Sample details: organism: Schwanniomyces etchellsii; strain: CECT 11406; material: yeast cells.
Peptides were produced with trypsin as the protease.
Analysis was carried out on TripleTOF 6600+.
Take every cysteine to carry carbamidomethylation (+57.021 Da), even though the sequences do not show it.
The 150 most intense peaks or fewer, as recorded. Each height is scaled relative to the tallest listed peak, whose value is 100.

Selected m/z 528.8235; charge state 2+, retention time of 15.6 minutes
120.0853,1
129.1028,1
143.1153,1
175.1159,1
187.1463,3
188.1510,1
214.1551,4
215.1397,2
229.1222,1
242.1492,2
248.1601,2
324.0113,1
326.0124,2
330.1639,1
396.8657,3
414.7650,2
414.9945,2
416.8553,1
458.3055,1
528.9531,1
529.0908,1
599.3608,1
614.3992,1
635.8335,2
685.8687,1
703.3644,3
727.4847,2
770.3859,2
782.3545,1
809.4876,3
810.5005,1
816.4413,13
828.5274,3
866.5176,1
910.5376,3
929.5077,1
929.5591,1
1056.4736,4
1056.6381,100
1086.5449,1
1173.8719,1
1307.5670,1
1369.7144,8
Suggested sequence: [+42.0106]-SVTIRPITK - 0.90
Modifications: acetylation on the N-terminus
Calculated monoisotopic mass: 1055.6339 Da
Mass error: -1.4 ppm
Explained intensity: 65%
Cleavages seen: 6 of 8
Measured neutral mass: 1055.632 Da
Interpreted peaks: 1056.6381 [prec]; 910.5376 [b8]; 809.4876 [b7]; 828.5274 [y7]; 414.7650 [y7^2]; 727.4847 [y6]; 248.1601 [y2]; 330.1639 [b3]; 458.3055 [y4]; 599.3608 [b5]; 614.3992 [y5]; 129.1028 [y1-H2O]; 229.1222 [b2]